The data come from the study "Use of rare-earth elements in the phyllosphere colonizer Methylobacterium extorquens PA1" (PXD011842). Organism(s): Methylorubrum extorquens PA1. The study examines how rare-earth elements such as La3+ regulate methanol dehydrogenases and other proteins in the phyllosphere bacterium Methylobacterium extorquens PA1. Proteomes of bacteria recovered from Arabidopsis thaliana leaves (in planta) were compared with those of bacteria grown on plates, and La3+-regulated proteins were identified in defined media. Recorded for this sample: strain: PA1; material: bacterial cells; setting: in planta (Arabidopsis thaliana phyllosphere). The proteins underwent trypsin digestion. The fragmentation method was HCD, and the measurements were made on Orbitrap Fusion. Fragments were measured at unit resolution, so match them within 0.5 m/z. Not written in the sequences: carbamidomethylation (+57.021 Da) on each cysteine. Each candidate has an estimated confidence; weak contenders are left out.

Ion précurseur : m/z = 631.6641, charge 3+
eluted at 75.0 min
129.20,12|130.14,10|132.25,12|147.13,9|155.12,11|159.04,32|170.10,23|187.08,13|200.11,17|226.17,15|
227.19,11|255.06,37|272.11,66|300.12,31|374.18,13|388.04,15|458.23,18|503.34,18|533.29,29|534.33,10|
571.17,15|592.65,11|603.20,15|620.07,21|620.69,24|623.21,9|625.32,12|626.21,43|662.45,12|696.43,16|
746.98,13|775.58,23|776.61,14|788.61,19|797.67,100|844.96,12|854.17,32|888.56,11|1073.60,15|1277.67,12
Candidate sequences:
#1 WLTTNGFLDKVDENLK	99%
PTMs: none | Mass error: +1.3 ppm | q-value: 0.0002 | Organism: Methylorubrum extorquens | Observed mass: 1891.970 Da | Order not fixed by the main ion series: T4-N5, G6-F7, L8-D12, N14-L15
Ions assigned: {"129.20": "y1-H2O", "147.13": "y1", "159.04": "imm. W", "272.11": "a2", "300.12": "b2", "374.18": "y3", "458.23": "b8-H2O++", "503.34": "y4", "746.98": "y13++", "788.61": "y14-H2O++", "797.67": "y14++", "844.96": "y15-H2O++", "854.17": "y15++", "1073.60": "y9", "1277.67": "y11"}